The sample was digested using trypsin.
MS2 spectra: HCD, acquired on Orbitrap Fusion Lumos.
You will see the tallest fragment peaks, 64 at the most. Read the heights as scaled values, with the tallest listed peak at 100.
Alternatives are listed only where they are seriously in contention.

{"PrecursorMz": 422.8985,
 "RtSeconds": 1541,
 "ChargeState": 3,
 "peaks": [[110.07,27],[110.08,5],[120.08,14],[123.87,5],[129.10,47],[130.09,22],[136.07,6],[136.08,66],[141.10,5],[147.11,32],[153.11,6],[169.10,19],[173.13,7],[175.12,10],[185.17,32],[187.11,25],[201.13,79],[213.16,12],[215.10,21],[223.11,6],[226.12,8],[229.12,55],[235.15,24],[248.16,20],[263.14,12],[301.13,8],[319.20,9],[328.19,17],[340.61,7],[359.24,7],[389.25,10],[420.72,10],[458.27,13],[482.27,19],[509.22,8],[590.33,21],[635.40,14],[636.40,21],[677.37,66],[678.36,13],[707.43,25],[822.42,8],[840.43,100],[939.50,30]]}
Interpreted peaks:
* 147.11 = y1
* 389.25 = y3
* 677.37 = y6
* 840.43 = y7
* 420.72 = y7(2+)
* 939.50 = y8
* 215.10 = b2
* 328.19 = b3
* 590.33 = b5
* 129.10 = y1-18
* 130.09 = y1-17
* 822.42 = y7-18
* 187.11 = a2
* 185.17 = internal-IV-28
* 201.13 = internal-DI-28
* 213.16 = internal-IV
* 229.12 = internal-DI
* 235.15 = internal-VY-28
* 263.14 = internal-VY
* 136.08 = imm(Y)
Hits:
  VDIVYSSNNKK | 0.99
Elemental formula: C55H91N15O19 | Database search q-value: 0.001 | Observed mass: 1265.674 Da | Residues the ladder does not order: V1-D2, S6-N8, N9-K10